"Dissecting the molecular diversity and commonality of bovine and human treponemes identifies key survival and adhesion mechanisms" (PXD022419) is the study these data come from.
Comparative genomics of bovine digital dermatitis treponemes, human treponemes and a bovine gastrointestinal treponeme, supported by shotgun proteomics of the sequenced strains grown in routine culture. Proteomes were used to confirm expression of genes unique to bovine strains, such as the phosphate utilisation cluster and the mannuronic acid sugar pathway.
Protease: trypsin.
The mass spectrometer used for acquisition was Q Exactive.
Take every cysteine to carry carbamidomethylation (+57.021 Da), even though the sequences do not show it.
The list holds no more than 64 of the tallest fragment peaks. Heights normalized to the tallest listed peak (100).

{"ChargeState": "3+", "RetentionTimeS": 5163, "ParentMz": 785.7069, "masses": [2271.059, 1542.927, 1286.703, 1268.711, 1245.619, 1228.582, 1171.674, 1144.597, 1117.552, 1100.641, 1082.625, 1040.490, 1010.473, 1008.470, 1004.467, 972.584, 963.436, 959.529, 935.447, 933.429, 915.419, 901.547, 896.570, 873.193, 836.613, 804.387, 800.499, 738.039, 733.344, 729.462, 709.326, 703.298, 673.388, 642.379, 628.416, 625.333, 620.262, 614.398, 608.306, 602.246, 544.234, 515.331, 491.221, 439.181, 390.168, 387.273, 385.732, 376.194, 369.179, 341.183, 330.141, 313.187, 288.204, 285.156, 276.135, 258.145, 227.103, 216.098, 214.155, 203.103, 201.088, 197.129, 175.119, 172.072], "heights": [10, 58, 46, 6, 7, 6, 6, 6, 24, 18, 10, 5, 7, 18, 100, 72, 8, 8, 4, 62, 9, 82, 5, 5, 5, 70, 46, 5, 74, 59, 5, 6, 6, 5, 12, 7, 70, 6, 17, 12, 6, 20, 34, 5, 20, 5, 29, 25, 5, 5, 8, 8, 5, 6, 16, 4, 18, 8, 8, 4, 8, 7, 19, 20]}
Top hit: ETPEYTELFQIAEALEDSNR, 99%
Molecular formula: C102H155N25O39 | Calculated mass: 2354.0914 Da | Mass error: +3.2 ppm | Matched intensity: 47% | Bond coverage: 11 of 19 | Protein match: DNA polymerase III subunit alpha (dnaE, A0A0B7GS92) | Location: 481-500 | Measured neutral mass: 2354.099 Da | Order taken from the database: E1-Y5, T6-L8, L15-E16, S18-N19
Labelled peaks: 175.119: y1; 376.194: y3; 491.221: y4; 733.344: y6; 804.387: y7; 933.429: y8; 1004.467: y9; 1117.552: y10; 1245.619: y11; 620.262: b5; 963.436: b8; 915.419: y8-18; 1228.582: y11-17; 439.181: b4-18; 602.246: b5-18; 703.298: b6-18; 203.103: a2; 201.088: int(AE); 227.103: int(PE); 276.135: int(FQ); 313.187: int(QIA); 390.168: int(PEY)